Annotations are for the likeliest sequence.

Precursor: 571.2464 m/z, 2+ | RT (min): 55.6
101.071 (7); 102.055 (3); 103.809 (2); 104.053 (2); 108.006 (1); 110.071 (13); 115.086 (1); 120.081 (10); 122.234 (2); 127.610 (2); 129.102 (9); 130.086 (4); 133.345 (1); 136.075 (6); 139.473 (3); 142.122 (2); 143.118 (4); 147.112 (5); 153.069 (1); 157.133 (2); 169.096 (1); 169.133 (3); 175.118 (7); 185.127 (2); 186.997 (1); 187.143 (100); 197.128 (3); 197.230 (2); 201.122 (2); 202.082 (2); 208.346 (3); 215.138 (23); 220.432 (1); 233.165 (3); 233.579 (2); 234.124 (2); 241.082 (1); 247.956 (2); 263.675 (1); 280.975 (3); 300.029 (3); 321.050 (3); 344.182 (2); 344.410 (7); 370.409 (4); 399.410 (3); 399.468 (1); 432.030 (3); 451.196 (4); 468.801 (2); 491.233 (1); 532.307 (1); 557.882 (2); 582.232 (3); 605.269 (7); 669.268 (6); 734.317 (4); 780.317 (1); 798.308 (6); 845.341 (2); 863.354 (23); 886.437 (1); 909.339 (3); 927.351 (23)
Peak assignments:
175.118  y1
451.196  y3
582.232  y4
669.268  y5
798.308  y6
927.351  y7
215.138  b2
344.182  b3
605.269  y5-64
863.354  y7-64
909.339  y7-18
197.128  b2-18
187.143  a2
102.055  Imm-E
104.053  Imm-M
Proposed peptide: TLEESMEM(ox)R
Posterior probability: 90%
Other possibilities: TLEESM(ox)EMR (prob. 5%)
The peaks do not settle the modification site.
Modifications: oxidation on M8
Calculated mass: 1140.4791 Da
Error: -0.8 ppm
Explained intensity: 60%
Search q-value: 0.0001
Residues whose order the peaks leave open: T1-L2, E7-M8

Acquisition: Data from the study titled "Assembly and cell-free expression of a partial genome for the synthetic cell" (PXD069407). Conditions of this sample: material: cell-free expression reaction (PURE system); time: 16 h at 37 °C; extract: tryptic digest. The proteins were cleaved with trypsin. Analysis was carried out on Q Exactive.